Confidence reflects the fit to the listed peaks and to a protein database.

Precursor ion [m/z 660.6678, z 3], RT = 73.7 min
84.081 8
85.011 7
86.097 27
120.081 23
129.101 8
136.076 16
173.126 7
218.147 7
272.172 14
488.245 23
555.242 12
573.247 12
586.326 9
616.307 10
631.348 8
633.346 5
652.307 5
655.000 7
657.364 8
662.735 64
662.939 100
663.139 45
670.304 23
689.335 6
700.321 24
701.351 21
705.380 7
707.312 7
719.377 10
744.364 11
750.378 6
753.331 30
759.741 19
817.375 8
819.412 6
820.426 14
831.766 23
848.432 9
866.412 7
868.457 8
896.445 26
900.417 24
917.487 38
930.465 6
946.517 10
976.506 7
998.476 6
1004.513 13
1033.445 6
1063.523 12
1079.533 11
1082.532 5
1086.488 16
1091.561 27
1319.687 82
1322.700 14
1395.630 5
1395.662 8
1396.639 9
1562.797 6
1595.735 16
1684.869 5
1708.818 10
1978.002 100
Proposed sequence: KDVQMVFQSPYASLNPR
Conf.: 0.99
Close rivals: none found
Modified residues: none
Chemical formula: C88H138N24O26S
Calculated mass: 1978.9935 Da
Share of listed intensity explained: 22%
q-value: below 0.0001
Precursor neutral mass: 1978.982 Da
Order taken from the database: K1-V3, Q4-V6, S13-N15, P16-R17
Peak labels: imm. K-NH3 84.081 | imm. L/I 86.097 | imm. F 120.081 | imm. Y 136.076 | y2 272.172 | y5 586.326 | prec-NH3^3+ 655.000 | y6 657.364 | b12-NH3^2+ 689.335 | b6 701.351 | y14^2+ 819.412 | y7 820.426 | b7 848.432 | y8 917.487 | b8 976.506 | y9 1004.513 | b9 1063.523 | b15 1708.818

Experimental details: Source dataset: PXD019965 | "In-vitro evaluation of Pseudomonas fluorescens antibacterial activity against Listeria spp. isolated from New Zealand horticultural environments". Organism: Pseudomonas fluorescens. Cultures grown 24 h in BHI broth, pelleted; whole-cell lysates urea-denatured, cysteines alkylated with iodoacetamide, trypsin digested; nanoLC-MS/MS on TripleTOF 6600 with information-dependent acquisition, ProteinPilot search against UniProt P. fluorescens. Recorded for this sample: material: cells; medium: BHI broth; time: 24 h growth; extract: whole-cell lysate, tryptic digest. Digestion enzyme: trypsin. Source instrument: TripleTOF 6600.